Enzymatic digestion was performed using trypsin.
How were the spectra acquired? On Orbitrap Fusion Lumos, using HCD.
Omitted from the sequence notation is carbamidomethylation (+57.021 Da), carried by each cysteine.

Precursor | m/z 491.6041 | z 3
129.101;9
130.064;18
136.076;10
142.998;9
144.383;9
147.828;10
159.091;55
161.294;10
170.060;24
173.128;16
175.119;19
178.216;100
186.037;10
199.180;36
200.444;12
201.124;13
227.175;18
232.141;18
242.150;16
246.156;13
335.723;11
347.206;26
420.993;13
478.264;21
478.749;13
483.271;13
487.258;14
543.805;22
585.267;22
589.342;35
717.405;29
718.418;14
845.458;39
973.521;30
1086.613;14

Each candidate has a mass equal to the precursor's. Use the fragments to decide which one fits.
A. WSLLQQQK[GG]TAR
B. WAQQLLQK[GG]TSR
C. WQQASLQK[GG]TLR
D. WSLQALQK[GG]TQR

Choose A, WSLLQQQK[GG]TAR. The matched b and y ions number 10 for A, 1 for B, 1 for C and 3 for D.

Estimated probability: 0.99
Ion assignments: [(159.091, "W immonium"), (173.128, "int(SL-CO)"), (175.119, "y1"), (199.180, "int(LL-CO)"), (201.124, "int(SL)"), (227.175, "int(LL)"), (242.150, "int(LQ)"), (246.156, "y2"), (347.206, "y3"), (478.264, "y7-H2O²⁺"), (478.749, "y7-NH3²⁺"), (487.258, "y7²⁺"), (543.805, "y8²⁺"), (589.342, "y4"), (717.405, "y5"), (845.458, "y6"), (973.521, "y7"), (1086.613, "y8")]